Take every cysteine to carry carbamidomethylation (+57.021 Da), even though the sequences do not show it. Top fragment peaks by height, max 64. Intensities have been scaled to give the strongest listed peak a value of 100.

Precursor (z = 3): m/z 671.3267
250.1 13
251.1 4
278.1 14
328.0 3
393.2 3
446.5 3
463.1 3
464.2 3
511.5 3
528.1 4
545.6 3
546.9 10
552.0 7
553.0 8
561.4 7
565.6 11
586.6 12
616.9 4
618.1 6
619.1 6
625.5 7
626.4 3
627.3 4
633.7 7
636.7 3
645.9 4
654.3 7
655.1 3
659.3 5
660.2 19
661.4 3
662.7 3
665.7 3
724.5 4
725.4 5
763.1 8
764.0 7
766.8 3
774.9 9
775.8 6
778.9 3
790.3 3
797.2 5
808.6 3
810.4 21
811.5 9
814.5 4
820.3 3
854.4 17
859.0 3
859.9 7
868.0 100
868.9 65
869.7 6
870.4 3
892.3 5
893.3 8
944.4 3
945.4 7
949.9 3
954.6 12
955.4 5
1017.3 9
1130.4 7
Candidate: NYDATNVKDVESDMGILK - near certain
Theoretical neutral mass: 2010.9568 Da; Precursor error: +0.7 ppm
Peak annotations: 250.1 [a2], 278.1 [b2], 393.2 [b3], 464.2 [b4], 561.4 [y5], 625.5 [b11++], 660.2 [b12-H2O++ or b12-NH3++], 724.5 [y13++], 774.9 [y14++], 810.4 [y15++], 868.0 [y16++], 892.3 [y8]

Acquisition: The proteins were cleaved with trypsin. Peptides were fragmented with CID. Expect fragment mass errors of up to 0.5 m/z.